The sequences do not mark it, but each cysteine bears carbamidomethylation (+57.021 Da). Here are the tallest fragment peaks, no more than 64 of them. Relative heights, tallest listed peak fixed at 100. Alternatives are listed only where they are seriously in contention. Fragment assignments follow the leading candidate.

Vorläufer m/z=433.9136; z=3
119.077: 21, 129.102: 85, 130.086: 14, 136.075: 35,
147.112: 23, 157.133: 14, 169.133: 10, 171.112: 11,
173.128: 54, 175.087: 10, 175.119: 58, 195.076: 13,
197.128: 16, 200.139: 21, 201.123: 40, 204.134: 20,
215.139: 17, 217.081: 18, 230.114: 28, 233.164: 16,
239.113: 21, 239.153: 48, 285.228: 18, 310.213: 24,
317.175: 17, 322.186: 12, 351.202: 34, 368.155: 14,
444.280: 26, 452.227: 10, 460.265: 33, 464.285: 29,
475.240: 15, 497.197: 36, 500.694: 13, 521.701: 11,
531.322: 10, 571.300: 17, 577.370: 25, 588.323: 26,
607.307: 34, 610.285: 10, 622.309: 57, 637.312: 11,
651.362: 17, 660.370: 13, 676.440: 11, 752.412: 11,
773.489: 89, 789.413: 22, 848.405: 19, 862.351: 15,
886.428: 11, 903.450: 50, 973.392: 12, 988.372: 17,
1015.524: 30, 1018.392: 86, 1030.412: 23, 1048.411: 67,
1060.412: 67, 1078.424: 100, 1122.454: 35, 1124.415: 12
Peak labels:
y1+	175.119
y4+	531.322
y5+	660.370
y6+	789.413
y7+	903.450
y7++	452.227
b2+	171.112
y7-NH3+	886.428
Match: LGLLNEEIKDR
Assignment confidence: 90%
Other possibilities: nothing close
PTMs: none; Chemical formula: C56H98N16O19; Mass error: -0.3 ppm; Backbone bonds with an ion: 6 of 10; Stretches of unproven order: L1-G2, I8-D10

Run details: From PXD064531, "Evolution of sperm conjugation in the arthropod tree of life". Experimental condition: organism: Cuerna striata; material: spermatostyles (pooled from several males); extract: SDS-PAGE gel slice, in-gel tryptic digest; fraction: gel slice 3. Proteolysis was carried out with trypsin. What were the spectra measured on? Orbitrap Fusion Lumos.